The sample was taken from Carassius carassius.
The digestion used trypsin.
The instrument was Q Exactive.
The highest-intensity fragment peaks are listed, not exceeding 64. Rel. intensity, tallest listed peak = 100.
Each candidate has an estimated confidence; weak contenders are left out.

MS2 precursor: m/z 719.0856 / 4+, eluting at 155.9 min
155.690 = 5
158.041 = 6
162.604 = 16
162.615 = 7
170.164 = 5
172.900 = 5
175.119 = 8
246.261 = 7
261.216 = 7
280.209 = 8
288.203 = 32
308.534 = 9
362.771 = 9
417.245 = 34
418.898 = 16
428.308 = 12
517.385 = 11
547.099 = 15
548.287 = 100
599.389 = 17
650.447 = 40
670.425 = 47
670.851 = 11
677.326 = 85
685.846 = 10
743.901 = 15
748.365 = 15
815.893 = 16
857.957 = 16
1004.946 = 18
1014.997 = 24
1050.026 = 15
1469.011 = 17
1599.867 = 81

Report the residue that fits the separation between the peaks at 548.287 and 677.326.
gap=129.039; residue=glutamate (E); residue mass=129.043

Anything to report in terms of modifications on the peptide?
Yes. Reportable: phosphorylation on S16.

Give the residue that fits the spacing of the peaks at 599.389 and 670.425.
Measured gap 71.036 versus residue mass 71.037: a match to alanine (A).

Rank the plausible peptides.
KPLFLAPDFDRWLDES[Phospho]DAEMELR [very strong]

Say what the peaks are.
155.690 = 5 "unknown"
158.041 = 6 "unknown"
162.604 = 16 "unknown"
162.615 = 7 "unknown"
170.164 = 5 "unknown"
172.900 = 5 "unknown"
175.119 = 8 "y1+"
246.261 = 7 "unknown"
261.216 = 7 "unknown"
280.209 = 8 "unknown"
288.203 = 32 "y2+"
308.534 = 9 "unknown"
362.771 = 9 "unknown"
417.245 = 34 "y3+"
418.898 = 16 "unknown"
428.308 = 12 "unknown"
517.385 = 11 "unknown"
547.099 = 15 "unknown"
548.287 = 100 "y4+"
599.389 = 17 "b5+"
650.447 = 40 "unknown"
670.425 = 47 "b6+"
670.851 = 11 "unknown"
677.326 = 85 "y5+"
685.846 = 10 "unknown"
743.901 = 15 "b12++"
748.365 = 15 "y6+"
815.893 = 16 "unknown"
857.957 = 16 "b14++"
1004.946 = 18 "y16-H3PO4++"
1014.997 = 24 "unknown"
1050.026 = 15 "b18-H3PO4++"
1469.011 = 17 "unknown"
1599.867 = 81 "b13+"

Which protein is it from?
Very-long-chain (3R)-3-hydroxyacyl-CoA dehydratase (LOC113118355, A0A6P6RDJ1, Carassius auratus), residues 97 to 119; it is shared, with other genes numbering 1.

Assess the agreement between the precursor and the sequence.
The calculated m/z is 719.0859, so the error is -0.3 ppm.